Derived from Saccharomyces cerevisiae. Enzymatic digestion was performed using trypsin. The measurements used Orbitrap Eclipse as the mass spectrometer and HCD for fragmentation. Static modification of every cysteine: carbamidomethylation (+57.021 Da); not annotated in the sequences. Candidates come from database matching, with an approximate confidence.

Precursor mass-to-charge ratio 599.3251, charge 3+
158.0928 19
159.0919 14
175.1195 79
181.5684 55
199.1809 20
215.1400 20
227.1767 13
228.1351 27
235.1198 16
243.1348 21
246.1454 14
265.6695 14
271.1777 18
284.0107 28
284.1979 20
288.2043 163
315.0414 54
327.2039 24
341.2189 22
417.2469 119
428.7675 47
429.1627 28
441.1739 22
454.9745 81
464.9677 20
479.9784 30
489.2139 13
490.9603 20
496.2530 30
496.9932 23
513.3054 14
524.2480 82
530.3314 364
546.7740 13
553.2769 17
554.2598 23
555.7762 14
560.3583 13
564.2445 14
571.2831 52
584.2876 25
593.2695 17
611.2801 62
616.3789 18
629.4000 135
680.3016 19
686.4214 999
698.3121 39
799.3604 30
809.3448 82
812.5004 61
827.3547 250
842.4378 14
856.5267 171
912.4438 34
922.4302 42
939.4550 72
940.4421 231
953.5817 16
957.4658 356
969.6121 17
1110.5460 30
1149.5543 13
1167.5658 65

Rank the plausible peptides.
{"DGTIHSSELK(+42.01)GVLELR": "very strong, 99%"}

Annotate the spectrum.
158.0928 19 y1-NH3
159.0919 14 ?
175.1195 79 y1
181.5684 55 ?
199.1809 20 ?
215.1400 20 TI internal
227.1767 13 ?
228.1351 27 K(+42.01)G internal
235.1198 16 ?
243.1348 21 EL internal
246.1454 14 ?
265.6695 14 y4^2
271.1777 18 y2-NH3
284.0107 28 ?
284.1979 20 LK(+42.01) internal
288.2043 163 y2
315.0414 54 ?
327.2039 24 K(+42.01)GV internal
341.2189 22 LK(+42.01)G internal
417.2469 119 y3
428.7675 47 y7^2
429.1627 28 ?
441.1739 22 HSSE internal
454.9745 81 ?
464.9677 20 ?
479.9784 30 ?
489.2139 13 ?
490.9603 20 ?
496.2530 30 a5
496.9932 23 ?
513.3054 14 y4-NH3
524.2480 82 b5
530.3314 364 y4
546.7740 13 b10-H2O^2
553.2769 17 ?
554.2598 23 ?
555.7762 14 b10^2
560.3583 13 ?
564.2445 14 ?
571.2831 52 ?
584.2876 25 b11^2
593.2695 17 b6-H2O
611.2801 62 b6
616.3789 18 ?
629.4000 135 y5
680.3016 19 b7-H2O
686.4214 999 y6
698.3121 39 b7
799.3604 30 a8
809.3448 82 b8-H2O
812.5004 61 ?
827.3547 250 b8
842.4378 14 ?
856.5267 171 y7
912.4438 34 a9
922.4302 42 b9-H2O
939.4550 72 ?
940.4421 231 b9
953.5817 16 ?
957.4658 356 ?
969.6121 17 y8
1110.5460 30 b10
1149.5543 13 b11-H2O
1167.5658 65 b11

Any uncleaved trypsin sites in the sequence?
No, none.

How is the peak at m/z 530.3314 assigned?
m/z 530.3314 = y4; the last 4 residues (LELR), charge 1+.

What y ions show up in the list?
y1, y2, y3, y4, y5, y6, y7 and y8.